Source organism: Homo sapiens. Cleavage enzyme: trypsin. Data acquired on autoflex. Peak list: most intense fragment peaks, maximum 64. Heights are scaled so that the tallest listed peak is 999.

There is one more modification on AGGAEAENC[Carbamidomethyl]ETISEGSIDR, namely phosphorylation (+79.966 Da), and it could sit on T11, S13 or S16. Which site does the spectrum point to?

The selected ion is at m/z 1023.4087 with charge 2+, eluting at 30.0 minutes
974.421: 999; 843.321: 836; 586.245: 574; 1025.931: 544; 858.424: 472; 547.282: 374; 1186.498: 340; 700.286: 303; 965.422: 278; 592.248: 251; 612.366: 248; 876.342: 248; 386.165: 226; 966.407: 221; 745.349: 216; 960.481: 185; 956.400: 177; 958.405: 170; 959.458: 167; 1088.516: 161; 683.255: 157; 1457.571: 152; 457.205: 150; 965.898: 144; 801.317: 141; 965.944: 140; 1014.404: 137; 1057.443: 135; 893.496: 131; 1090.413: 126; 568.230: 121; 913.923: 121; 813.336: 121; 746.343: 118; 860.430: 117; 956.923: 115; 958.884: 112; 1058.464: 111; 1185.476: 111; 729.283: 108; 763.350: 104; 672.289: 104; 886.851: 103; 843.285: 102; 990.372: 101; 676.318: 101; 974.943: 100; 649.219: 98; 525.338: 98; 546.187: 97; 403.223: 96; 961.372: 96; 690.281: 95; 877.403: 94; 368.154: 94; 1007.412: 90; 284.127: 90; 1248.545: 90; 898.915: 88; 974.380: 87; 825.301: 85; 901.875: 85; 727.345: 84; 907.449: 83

The modification is placed on S13, which gives AGGAEAENC[Carbamidomethyl]ETIS[Phospho]EGSIDR. Evidence: y(7) at 843.321, y(8) at 956.400 and b(11) at 1090.413. Fits S13. Does not fit T11. S13, not S16, is consistent with y(5) at 547.282 and y(6) at 676.318.

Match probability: 95%
Peak assignments: 368.154: b(5)-H2O | 386.165: b(5) | 403.223: y(3) | 457.205: b(6) | 547.282: y(5) | 568.230: b(7)-H2O | 586.245: b(7) | 672.289: a(8) | 676.318: y(6) | 683.255: b(8)-NH3 | 700.286: b(8) | 745.349: y(7)-H3PO4 | 825.301: y(7)-H2O | 843.285: b(9)-NH3 | 843.321: y(7) | 858.424: y(8)-H3PO4 | 886.851: y(15)-NH3^2 | 956.400: y(8) | 974.421: prec-H3PO4^2 | 1014.404: prec-H2O^2 | 1057.443: y(9) | 1088.516: y(10)-H3PO4 | 1090.413: b(11) | 1185.476: b(12)-H2O | 1186.498: y(10) | 1248.545: y(11)-H3PO4